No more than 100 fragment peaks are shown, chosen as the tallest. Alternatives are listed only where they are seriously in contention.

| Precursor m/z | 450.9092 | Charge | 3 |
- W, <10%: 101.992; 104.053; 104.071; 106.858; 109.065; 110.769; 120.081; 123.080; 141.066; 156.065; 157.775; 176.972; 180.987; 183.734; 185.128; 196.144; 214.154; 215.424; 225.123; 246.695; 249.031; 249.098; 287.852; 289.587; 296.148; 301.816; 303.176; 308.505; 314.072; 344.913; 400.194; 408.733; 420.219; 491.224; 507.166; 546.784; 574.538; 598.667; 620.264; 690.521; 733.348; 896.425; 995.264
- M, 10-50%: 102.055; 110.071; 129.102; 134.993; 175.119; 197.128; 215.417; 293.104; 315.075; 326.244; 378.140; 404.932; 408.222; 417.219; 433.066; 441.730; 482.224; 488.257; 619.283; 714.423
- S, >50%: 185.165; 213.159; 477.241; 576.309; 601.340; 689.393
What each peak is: 175.12 y(1)+ +R, 303.18 y(2)+ +Q, 417.22 y(3)+ +N, 488.26 y(4)+ +A, 601.34 y(5)+ +L, 714.42 y(6)+ +L, 408.22 y(10)+++, 400.19 y(3)-NH3+, 225.12 b(2)-NH3+, 482.22 b(4)-H2O+, 619.28 b(5)-H2O+, 620.26 b(5)-NH3+, 733.35 b(6)-NH3+, 214.15 a(2)+, 102.06 Imm-E, 110.07 Imm-H
Proposed peptide: QLEEHLLANQR (confidence 0.99)
Modifications: none
Monoisotopic mass: 1349.7052 Da
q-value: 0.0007
Protein match: Slr0151 protein (slr0151, P74450)
Residues: 70-80
Organism: Synechocystis sp.

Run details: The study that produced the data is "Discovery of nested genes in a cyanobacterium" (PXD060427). The biological source of the sample is Synechocystis sp. PCC 6803. Sample conditions: strain: PCC 6803 wild type; material: cells; genotype: wild type carrying rhamnose-inducible FLAG-tagged protein plasmid; medium: CD medium, high-density cultivation; time: 24 h after rhamnose induction; extract: anti-FLAG co-immunoprecipitation eluate. The digest was prepared with trypsin. Data were collected on Q Exactive HF. These are deconvoluted peaks, so an ion of higher charge, the precursor included, can appear at its 1+ m/z.